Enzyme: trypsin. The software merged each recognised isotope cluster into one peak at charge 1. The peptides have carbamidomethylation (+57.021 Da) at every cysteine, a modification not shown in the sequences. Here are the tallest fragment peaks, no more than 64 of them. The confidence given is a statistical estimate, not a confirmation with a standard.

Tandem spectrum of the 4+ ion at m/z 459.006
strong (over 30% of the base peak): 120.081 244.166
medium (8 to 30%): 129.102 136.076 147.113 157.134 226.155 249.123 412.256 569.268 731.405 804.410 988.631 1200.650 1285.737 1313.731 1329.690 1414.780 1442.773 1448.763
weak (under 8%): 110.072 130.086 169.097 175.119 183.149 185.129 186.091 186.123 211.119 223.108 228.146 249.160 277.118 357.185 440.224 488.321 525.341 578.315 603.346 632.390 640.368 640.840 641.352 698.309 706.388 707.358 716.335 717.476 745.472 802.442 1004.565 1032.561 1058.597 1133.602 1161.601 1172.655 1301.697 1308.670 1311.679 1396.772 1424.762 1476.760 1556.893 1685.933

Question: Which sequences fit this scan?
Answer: FEARPDEPRPIPALPK
Est. probability: 0.99

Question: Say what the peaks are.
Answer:
120.08  imm(F)
129.10  y1-H2O
130.09  y1-NH3
147.11  y1
226.16  y2-H2O
244.17  y2
249.12  a2
277.12  b2
440.22  int ARPD
525.34  y5
632.39  int PRPIPA
716.34  b6
988.63  y9
1308.67  b11
1448.76  a13
1476.76  b13
1556.89  y14
1685.93  y15

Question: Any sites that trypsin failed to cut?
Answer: No missed cleavages.